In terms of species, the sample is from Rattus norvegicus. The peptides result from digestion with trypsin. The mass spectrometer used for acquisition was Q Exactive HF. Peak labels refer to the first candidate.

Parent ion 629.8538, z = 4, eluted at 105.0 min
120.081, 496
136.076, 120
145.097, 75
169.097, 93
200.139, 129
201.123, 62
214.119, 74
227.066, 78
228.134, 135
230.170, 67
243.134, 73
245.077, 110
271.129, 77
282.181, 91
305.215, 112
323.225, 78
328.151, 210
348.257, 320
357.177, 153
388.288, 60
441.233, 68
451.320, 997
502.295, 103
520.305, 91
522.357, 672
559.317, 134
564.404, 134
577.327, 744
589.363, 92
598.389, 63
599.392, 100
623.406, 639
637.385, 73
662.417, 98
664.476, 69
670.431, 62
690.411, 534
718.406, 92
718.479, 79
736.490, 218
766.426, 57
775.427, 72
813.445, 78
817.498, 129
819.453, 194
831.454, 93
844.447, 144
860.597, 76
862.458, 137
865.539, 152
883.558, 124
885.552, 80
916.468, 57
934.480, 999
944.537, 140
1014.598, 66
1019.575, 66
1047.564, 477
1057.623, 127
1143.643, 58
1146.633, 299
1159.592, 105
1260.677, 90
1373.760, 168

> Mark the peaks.
451.320 [y1 +K[TMTpro]]; 522.357 [y2 +A]; 623.406 [y3 +T]; 736.490 [y4 +L]; 883.558 [y5 +F]; 1014.598 [y6 +M]; 1143.643 [y7 +E]; 520.305 [b2 +[TMTpro]-QS]; 577.327 [b3 +G]; 690.411 [b4 +I]; 819.453 [b5 +E]; 934.480 [b6 +D]; 1047.564 [b7 +L]; 1146.633 [b8 +V]; 1260.677 [b9 +N]; 1373.760 [b10 +I]; 718.479 [y4-H2O]; 865.539 [y5-H2O]; 502.295 [b2-H2O]; 559.317 [b3-H2O]; 916.468 [b6-H2O]; 662.417 [a4]; 1019.575 [a7]; 200.139 [internal NI-CO]; 214.119 [internal VN]; 227.066 [internal ED-H2O]; 228.134 [internal NI]; 243.134 [internal IE]; 245.077 [internal ED]; 357.177 [internal NIE]; 120.081 [F immonium]; 305.215 [cleaved tag]

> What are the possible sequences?
1. [TMTpro]-QSGIEDLVNIEMFLTAK[TMTpro]: 0.99

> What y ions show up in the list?
y1, y2, y3, y4, y5, y6 and y7.

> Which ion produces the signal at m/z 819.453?
What appears at m/z 819.453 is b5, namely the first 5 residues (QSGIE), charge 1+.